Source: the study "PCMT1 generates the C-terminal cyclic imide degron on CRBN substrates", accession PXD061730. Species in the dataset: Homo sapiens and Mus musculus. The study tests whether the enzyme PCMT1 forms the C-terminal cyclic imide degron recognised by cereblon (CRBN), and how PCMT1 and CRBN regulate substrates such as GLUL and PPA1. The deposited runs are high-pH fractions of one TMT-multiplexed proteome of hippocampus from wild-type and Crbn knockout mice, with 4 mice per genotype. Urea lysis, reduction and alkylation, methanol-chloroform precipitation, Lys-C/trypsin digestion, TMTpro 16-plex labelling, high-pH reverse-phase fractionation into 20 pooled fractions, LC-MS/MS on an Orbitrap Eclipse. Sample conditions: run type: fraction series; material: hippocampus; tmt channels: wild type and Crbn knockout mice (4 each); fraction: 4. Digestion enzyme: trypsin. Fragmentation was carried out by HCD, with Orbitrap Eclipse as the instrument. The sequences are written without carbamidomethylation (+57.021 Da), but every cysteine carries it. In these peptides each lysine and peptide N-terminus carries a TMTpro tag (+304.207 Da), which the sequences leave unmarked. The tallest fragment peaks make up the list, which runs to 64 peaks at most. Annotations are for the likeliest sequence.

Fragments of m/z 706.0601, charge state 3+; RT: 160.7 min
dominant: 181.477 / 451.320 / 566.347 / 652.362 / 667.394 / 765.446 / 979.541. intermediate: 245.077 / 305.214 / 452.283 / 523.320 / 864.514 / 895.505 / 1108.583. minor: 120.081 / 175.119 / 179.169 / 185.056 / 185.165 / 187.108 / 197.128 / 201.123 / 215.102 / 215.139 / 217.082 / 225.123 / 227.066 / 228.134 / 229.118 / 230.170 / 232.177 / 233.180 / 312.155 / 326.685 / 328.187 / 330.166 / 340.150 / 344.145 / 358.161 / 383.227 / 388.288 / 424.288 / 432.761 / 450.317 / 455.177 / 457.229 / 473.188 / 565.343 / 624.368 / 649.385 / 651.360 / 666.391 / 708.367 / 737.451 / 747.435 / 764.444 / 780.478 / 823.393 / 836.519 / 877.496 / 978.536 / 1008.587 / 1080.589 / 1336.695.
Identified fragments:
mz,ion
451.320,y1
566.347,y2
667.394,y3
780.478,y4
895.505,y5
1008.587,y6
452.283,b1
523.320,b2
652.362,b3
765.446,b4
864.514,b5
979.541,b6
1108.583,b7
1336.695,b9
649.385,y3-18
877.496,y5-18
747.435,b4-18
424.288,a1
624.368,a3
737.451,a4
836.519,a5
1080.589,a7
187.108,internal-VD-28
197.128,internal-LT-18
201.123,internal-LD-28
215.102,internal-VD
215.139,internal-LT
217.082,internal-TD
227.066,internal-DE-18
229.118,internal-LD
245.077,internal-DE
312.155,internal-DLT-18
328.187,internal-LVD
330.166,internal-DLT
340.150,internal-DEL-18
344.145,internal-VDE
358.161,internal-DEL
457.229,internal-ELVD
473.188,internal-DELD
120.081,immonium F
305.214,tag ion
Proposed peptides: {"FAELVDELDLTDK": "confident"}
Molecular formula: C83[13C]14H156N16[15N]4O31
Theoretical neutral mass: 2115.1596 Da
Precursor mass error: -0.6 ppm
Bond coverage: 12 of 12
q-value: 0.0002
Precursor neutral mass: 2115.158 Da
Order not shown by the fragments: none